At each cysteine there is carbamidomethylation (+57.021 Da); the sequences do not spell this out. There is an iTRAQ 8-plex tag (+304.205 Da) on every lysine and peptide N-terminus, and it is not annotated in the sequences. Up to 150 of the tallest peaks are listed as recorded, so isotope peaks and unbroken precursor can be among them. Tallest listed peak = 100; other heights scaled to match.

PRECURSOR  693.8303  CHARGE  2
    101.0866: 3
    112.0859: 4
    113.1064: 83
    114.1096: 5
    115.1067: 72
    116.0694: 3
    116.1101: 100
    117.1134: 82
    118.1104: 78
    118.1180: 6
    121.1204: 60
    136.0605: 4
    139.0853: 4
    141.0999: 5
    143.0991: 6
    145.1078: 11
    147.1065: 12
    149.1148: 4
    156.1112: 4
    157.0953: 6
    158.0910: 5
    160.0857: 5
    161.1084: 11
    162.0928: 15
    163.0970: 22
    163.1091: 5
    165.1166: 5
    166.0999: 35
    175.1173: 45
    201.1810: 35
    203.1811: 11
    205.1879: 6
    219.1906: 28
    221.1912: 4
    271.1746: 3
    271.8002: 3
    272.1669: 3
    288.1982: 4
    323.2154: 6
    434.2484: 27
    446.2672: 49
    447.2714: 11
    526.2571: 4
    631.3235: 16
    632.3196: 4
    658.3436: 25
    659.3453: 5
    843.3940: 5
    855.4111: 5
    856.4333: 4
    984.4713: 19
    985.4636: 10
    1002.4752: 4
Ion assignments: 175.1173 (y1), 288.1982 (y2), 446.2672 (y4), 658.3436 (y6), 434.2484 (b1), 158.0910 (y1-NH3), 271.1746 (y2-NH3), 855.4111 (y8-H3PO4), 631.3235 (b3-H3PO4), 843.3940 (b5-H3PO4), 112.0859 (immonium R-NH3), 113.1064 (tag reporter), 114.1096 (tag reporter), 115.1067 (tag reporter), 116.1101 (tag reporter), 117.1134 (tag reporter), 118.1104 (tag reporter), 118.1180 (tag reporter), 121.1204 (tag reporter), 447.2714 (y4 iso1), 659.3453 (y6 iso1)
Best match: EQS(ph)PDGTLR
ID confidence: 99%
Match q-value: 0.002
Protein: Short stop, isoform O (shot, E1JH63)
Taxon: Drosophila melanogaster
Neutral mass: 1385.646 Da
Order not shown by the fragments: Q2-S3, P4-D5, G6-T7

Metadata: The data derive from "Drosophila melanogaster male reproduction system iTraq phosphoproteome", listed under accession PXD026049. Sample from Drosophila melanogaster. The study asks how Wolbachia (wMel) infection changes the phosphoproteome of the male reproductive system of Drosophila melanogaster, in relation to spermatogenesis. Male reproductive systems from Wolbachia-infected flies and uninfected (Wolbachia-free) flies were compared in three biological replicates each using iTRAQ labelling and phosphopeptide enrichment. Experimental condition: material: male reproductive system (testis, accessory gland, ejaculatory duct, ejaculatory bulb); extract: TiO2 phosphopeptide enrichment; mixed conditions: Wolbachia wMel-infected and uninfected males, 3 replicates each. Protein digestion was performed with trypsin. Instrument and fragmentation method: Q Exactive HF, HCD.